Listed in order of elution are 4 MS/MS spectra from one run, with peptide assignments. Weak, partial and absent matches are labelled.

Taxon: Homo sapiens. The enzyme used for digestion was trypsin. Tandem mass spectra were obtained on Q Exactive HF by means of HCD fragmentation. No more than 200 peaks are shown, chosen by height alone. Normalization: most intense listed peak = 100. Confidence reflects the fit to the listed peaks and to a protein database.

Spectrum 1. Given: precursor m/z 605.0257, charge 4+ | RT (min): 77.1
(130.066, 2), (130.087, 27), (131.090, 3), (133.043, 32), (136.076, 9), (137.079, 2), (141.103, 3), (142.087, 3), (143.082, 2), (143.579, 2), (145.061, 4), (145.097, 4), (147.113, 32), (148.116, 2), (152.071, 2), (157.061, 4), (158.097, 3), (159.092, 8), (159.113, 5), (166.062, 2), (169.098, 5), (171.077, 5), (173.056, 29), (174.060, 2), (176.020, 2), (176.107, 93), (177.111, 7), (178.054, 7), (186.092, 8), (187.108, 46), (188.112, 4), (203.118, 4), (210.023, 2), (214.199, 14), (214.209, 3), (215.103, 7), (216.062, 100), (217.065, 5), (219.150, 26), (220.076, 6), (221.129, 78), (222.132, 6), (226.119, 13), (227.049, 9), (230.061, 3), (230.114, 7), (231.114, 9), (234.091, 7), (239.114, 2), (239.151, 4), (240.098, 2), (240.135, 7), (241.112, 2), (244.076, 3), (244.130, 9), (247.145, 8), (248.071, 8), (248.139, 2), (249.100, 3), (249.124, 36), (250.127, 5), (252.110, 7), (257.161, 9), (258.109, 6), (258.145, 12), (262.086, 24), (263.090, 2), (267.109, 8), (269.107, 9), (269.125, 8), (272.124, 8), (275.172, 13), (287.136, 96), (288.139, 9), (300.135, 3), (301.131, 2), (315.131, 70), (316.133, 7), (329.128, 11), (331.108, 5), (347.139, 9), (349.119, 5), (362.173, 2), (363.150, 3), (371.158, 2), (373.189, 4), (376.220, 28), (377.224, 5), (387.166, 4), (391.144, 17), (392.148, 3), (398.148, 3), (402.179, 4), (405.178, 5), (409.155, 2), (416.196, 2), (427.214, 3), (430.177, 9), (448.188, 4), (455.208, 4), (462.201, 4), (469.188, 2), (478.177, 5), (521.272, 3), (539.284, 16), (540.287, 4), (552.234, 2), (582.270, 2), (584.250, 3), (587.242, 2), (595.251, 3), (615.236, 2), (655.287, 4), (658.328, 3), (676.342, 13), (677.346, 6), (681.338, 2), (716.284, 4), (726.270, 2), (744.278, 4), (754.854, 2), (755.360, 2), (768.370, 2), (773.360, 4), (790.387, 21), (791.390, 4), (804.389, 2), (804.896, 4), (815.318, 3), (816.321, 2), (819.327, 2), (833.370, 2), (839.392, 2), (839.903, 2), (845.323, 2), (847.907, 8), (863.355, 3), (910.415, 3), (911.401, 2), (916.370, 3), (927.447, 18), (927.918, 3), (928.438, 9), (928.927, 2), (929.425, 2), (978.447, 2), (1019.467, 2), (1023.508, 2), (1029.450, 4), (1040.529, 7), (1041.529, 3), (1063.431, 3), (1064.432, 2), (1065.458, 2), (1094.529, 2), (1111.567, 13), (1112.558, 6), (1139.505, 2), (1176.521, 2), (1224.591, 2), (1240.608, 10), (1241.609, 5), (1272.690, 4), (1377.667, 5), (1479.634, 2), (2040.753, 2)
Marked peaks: b2 = 216.062, a3 = 287.136, internal FT-CO = 221.129, b3 = 315.131, internal SV = 187.108, internal FT = 249.124, imm C(cam) = 133.043, y1 = 147.113, y3 = 376.220, y1-NH3 = 130.087, internal VF-CO = 219.150, internal TC[+57.0215] = 262.086, y6 = 790.387, y7 = 927.447, internal FTC[+57.0215]-H2O = 391.144, y4 = 539.284, y9 = 1111.567, y5+++ = 226.119, y2 = 275.172, y5 = 676.342, y2-NH3 = 258.145, internal C[+57.0215]SV-H2O = 329.128, y10 = 1240.608, internal FT-H2O = 231.114, internal MH = 269.107, y2-H2O = 257.161, a3 isotope = 288.139, internal C[+57.0215]SV = 347.139, imm Y = 136.076, internal VF = 247.145, internal C[+57.0215]S = 248.071, internal HE = 267.109, y14++ = 847.907, b3 isotope = 316.133, internal TC[+57.0215]-CO = 234.091, internal TQ = 230.114, y8 = 1040.529, internal DV = 215.103, internal HN = 252.110, y5 isotope = 677.346, internal C[+57.0215]S-CO = 220.076, internal FT-CO isotope = 222.132, internal TC[+57.0215]S-H2O = 331.108, internal SV-H2O = 169.098, y3 isotope = 377.224, internal C[+57.0215]SVM = 478.177, internal SV-CO = 159.113, b2 isotope = 217.065, y11 = 1377.667, internal FT isotope = 250.127, y10 isotope = 1241.609, internal TC[+57.0215]S = 349.119, y6 isotope = 791.390, internal SV isotope = 188.112, y4 isotope = 540.287, b4 = 462.201, internal HYT = 402.179, y6-NH3 = 773.360, internal TC[+57.0215]SV = 448.188, y13++ isotope = 804.896, internal SVMH = 455.208, y8 isotope = 1041.529, y7-NH3 = 910.415, internal C[+57.0215]S-H2O = 230.061, internal TC[+57.0215]-H2O = 244.076, y5-H2O = 658.328, internal MHE = 398.148, internal FTC[+57.0215]-H2O isotope = 392.148, y15++ = 927.918, y4-H2O = 521.272, internal HE-H2O = 249.100, y1-NH3 isotope = 131.090, internal MH-CO = 241.112, internal HE-CO = 239.114, internal HY = 301.131, y13++ = 804.389, y14-NH3++ = 839.392, internal HNHY = 552.234, internal MHEA = 469.188, internal FTC[+57.0215] = 409.155, y12++ isotope = 755.360, internal DVF = 362.173, y16++ = 978.447, internal TC[+57.0215] isotope = 263.090, y12++ = 754.854, y8-NH3 = 1023.508, y1 isotope = 148.116, imm Y isotope = 137.079
Best candidate: [+43.0058]-GDVFTC[+57.0215]SVMHEALHNHYTQK
How sure: 0.90

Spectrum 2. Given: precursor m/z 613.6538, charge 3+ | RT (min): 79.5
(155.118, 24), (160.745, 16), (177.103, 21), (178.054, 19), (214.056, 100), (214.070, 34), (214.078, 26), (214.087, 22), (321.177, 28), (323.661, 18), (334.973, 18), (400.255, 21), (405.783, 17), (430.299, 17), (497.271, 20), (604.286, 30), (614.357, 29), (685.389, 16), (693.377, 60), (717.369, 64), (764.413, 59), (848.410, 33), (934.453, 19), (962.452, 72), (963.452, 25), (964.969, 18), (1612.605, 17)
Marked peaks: b7 = 962.452, b5 = 717.369, y7 = 693.377, y8 = 764.413, b6 = 848.410, b4 = 604.286, y3 = 321.177, b7 isotope = 963.452, a1 = 177.103, a7 = 934.453
Best candidate: [+57.0215]-FRQDLMNIAGTTLSSK
How sure: 0.35

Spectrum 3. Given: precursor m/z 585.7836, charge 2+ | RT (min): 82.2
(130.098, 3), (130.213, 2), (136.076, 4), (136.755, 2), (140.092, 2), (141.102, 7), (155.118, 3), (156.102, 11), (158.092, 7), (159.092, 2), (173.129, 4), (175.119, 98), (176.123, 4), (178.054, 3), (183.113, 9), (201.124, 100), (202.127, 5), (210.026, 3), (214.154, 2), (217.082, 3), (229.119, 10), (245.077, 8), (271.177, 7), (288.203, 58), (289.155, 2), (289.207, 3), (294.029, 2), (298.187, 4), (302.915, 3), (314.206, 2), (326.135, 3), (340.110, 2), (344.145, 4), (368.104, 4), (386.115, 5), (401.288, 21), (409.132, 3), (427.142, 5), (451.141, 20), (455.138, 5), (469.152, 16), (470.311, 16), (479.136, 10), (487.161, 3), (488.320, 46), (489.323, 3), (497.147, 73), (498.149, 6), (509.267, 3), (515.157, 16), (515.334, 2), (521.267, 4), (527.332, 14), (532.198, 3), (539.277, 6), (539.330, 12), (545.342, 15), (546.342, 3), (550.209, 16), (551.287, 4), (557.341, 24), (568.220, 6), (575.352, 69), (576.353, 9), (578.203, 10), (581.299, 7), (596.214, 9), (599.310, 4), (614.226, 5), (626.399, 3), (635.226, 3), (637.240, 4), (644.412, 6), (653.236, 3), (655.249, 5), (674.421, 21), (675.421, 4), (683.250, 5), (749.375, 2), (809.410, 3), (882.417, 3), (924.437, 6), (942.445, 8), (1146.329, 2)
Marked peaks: a2 = 201.124, y1 = 175.119, b4 = 497.147, y5 = 575.352, y2 = 288.203, y4 = 488.320, y5-H2O = 557.341, y6 = 674.421, y3 = 401.288, a4 = 469.152, y4-H2O = 470.311, b4-H2O = 479.136, b2 = 229.119, b5-H2O = 578.203, y5 isotope = 576.353, b5 = 596.214, y8 = 942.445, y2-NH3 = 271.177, y1-NH3 = 158.092, a5 = 568.220, b4 isotope = 498.149, y8-H2O = 924.437, b6 = 683.250, internal D[+23.9581]EVS = 455.138, a6 = 655.249, a2 isotope = 202.127, b3 = 368.104, y6 isotope = 675.421, y1 isotope = 176.123, y4 isotope = 489.323, y2 isotope = 289.207, internal SLL = 314.206, a3 = 340.110
Best candidate: DIDEVSSLLR with an aluminium ion in place of three protons (+23.958 Da) (unlocalised)
How sure: 0.90

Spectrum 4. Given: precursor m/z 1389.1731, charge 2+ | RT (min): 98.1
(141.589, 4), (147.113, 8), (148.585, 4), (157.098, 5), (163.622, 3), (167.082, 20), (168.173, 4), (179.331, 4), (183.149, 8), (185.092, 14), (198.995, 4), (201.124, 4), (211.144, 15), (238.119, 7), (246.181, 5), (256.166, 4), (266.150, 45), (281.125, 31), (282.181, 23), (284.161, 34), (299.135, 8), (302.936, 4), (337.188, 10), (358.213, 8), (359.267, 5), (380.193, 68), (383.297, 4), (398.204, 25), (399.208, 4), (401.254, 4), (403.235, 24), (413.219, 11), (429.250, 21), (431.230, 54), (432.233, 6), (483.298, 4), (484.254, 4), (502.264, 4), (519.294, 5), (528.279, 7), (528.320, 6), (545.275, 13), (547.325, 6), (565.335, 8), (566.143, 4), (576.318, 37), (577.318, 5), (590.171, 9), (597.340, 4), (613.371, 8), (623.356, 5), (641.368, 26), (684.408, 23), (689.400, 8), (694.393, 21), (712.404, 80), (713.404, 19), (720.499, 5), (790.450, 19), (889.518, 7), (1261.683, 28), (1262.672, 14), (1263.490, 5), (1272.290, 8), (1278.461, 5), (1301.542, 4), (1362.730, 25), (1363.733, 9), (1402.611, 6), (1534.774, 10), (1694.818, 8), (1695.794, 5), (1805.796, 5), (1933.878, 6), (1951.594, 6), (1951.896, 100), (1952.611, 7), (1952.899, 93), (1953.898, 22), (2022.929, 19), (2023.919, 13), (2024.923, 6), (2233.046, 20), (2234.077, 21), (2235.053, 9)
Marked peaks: y18 = 1951.896, y18 isotope = 1952.899, b4-H2O = 380.193, internal PSVF = 431.230, internal PSV-H2O = 266.150, y5 = 576.318, internal PSV = 284.161, b3-H2O = 281.125, y12 = 1261.683, internal PSVFPL = 641.368, b4 = 398.204, y13 = 1362.730, internal PLA = 282.181, y18 2nd isotope = 1953.898, internal FPLA = 429.250, internal PS-H2O = 167.082, y19 = 2022.929, y7 = 790.450, internal PL = 211.144, internal PS = 185.092, y19 isotope = 2023.919, b5 = 545.275, y15 = 1534.774, internal PC[+57.0215]C[+57.0215]GD = 590.171, y13 isotope = 1363.733, internal PL-CO = 183.149, y6 = 689.400, y1 = 147.113, y16 = 1694.818, internal FPL = 358.213, b3 = 299.135, y8 = 889.518, internal PSVFP = 528.279, internal PSVF isotope = 432.233, y18-H2O = 1933.878, y19 2nd isotope = 2024.923, internal PS-CO = 157.098, y3 = 359.267, y2 = 246.181, y4 = 519.294, y5 isotope = 577.318, internal TV = 201.124, b4 isotope = 399.208
Best candidate: [+43.0058]-APSVFPLAPC[+57.0215]C[+57.0215]GDTPSSTVTLGC[+57.0215]LVK
How sure: 0.90